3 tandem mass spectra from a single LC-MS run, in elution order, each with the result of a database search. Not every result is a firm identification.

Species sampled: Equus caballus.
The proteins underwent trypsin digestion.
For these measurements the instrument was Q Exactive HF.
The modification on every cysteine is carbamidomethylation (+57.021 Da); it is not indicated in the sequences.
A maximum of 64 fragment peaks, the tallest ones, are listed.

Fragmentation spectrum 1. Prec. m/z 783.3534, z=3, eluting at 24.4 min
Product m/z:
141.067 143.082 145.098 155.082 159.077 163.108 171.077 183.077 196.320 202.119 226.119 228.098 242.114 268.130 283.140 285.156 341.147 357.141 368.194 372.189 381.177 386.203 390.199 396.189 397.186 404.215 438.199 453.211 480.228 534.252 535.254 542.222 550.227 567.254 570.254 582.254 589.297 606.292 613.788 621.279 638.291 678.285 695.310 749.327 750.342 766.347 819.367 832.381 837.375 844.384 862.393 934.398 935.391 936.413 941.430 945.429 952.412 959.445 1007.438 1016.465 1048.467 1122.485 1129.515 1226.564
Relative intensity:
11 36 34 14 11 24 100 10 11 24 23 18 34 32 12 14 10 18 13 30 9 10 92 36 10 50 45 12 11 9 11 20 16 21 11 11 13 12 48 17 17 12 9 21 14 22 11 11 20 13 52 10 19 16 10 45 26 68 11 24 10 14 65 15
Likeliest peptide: GEP(+15.99)GPQGNAGAP(+15.99)GPP(+15.99)GP(+15.99)P(+15.99)GASGSP(+15.99)GGK
Reliability: 35%
Alternative assignments: none found
Identified fragments: a(2) (159.08) | internal P(+15.99)GG (228.10) | internal GAP(+15.99) (242.11) | internal P(+15.99)GP (268.13) | internal GPQ (283.14) | internal GP(+15.99)P(+15.99)G (341.15) | b(4) (357.14) | internal P(+15.99)GPP(+15.99) (381.18) | internal P(+15.99)GPQ (396.19) | internal PQGN (397.19) | internal P(+15.99)GPP(+15.99)G (438.20) | internal P(+15.99)GPQG (453.21) | y(11)++ (480.23) | internal P(+15.99)GPQGN (567.25) | b(6) (582.25) | y(14)++ (613.79) | b(11)-H2O (934.40) | b(11)-NH3 (935.39) | y(11)-H2O (941.43) | b(11) (952.41) | y(11) (959.45) | y(12) (1016.47) | b(13) (1122.49) | y(13) (1129.52) | y(14) (1226.56)

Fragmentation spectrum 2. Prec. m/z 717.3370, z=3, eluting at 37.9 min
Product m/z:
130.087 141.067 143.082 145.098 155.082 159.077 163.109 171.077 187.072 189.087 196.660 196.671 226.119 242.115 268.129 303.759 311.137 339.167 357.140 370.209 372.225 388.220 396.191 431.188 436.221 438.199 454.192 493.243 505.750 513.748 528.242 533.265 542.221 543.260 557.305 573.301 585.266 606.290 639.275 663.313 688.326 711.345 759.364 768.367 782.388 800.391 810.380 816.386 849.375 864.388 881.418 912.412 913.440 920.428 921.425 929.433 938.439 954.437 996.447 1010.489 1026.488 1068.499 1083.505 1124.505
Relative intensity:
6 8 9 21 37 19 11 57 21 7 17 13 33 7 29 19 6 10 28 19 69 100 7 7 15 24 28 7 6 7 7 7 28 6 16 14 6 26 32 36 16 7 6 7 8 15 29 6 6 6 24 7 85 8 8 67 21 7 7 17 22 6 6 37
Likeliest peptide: GEP(+15.99)GPP(+15.99)GPAGFAGPP(+15.99)GADGQP(+15.99)GAK
Reliability: 65%
Alternative assignments: none found
Identified fragments: y(1)-NH3 (130.09) | a(2) (159.08) | b(2) (187.07) | internal GPA (226.12) | internal P(+15.99)GA (242.12) | internal P(+15.99)GP (268.13) | internal P(+15.99)GPA (339.17) | b(4) (357.14) | y(4)-H2O (370.21) | y(4) (388.22) | internal P(+15.99)GPAG (396.19) | internal PP(+15.99)GPA (436.22) | internal P(+15.99)GPP(+15.99)G (438.20) | b(5) (454.19) | internal PP(+15.99)GPAG (493.24) | y(11)++ (513.75) | internal P(+15.99)GADGQ (542.22) | internal P(+15.99)GPAGF (543.26) | y(6) (573.30) | y(7) (688.33) | y(8) (759.36) | y(9) (816.39) | b(10) (849.38) | y(10)-NH3 (912.41) | y(10) (929.43) | b(11) (996.45) | y(11) (1026.49) | y(12) (1083.51) | b(13) (1124.51)

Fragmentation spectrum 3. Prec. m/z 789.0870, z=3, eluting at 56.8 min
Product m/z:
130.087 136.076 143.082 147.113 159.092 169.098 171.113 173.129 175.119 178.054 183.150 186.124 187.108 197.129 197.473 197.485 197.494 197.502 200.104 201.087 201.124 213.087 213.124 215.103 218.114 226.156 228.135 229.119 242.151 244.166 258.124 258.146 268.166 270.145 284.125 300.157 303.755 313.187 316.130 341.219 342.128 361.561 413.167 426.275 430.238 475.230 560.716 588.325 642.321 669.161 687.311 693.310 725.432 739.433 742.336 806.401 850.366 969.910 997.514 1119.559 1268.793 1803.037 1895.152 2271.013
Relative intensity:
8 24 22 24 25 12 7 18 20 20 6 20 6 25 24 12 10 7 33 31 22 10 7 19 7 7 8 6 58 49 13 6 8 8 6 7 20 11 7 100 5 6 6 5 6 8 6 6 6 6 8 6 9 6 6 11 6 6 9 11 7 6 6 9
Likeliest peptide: AAVAWEAGKPLCIEEVEVAPPK selected as M+1
Reliability: 90%
Alternative assignments: none found
Elemental formula: C107H170N26O32S | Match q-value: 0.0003
Identified fragments: y(1)-NH3 (130.09) | b(2) (143.08) | y(1) (147.11) | Imm-W (159.09) | y(3)++ (171.11) | y(2)-H2O (226.16) | b(3) (242.15) | y(2) (244.17) | internal VAP (268.17) | internal EVA (300.16) | b(4) (313.19) | y(3) (341.22) | y(7) (739.43) | y(9) (997.51)